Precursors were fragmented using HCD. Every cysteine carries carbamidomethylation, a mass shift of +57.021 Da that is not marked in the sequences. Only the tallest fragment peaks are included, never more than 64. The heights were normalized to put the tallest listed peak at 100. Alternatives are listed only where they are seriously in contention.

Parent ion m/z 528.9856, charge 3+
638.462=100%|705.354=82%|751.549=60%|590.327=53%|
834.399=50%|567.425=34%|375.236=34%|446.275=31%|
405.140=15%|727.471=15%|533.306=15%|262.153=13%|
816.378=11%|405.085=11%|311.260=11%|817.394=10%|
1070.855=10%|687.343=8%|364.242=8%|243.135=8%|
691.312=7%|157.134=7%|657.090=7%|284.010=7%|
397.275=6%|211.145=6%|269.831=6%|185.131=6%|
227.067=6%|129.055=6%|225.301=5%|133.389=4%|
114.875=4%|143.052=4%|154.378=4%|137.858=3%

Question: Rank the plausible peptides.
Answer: KLVLLALEDGSALSR (very strong)

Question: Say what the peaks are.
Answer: internal-LA-28 = 157.134 | internal-LA = 185.131 | internal-LE = 243.135 | y2 = 262.153 | y3 = 375.236 | y4 = 446.275 | y5 = 533.306 | b5 = 567.425 | y6 = 590.327 | b6 = 638.462 | y7-18 = 687.343 | y7 = 705.354 | b7 = 751.549 | y8 = 834.399

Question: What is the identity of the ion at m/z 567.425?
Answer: The peak at m/z 567.425 belongs to b5, i.e. the first 5 residues (KLVLL), charge 1+.

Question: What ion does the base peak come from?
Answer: Identity of m/z 638.462: b6 - the first 6 residues (KLVLLA), charge 1+.

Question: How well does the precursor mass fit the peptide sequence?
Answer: Calculated m/z 528.9822 implies an error of +6.5 ppm.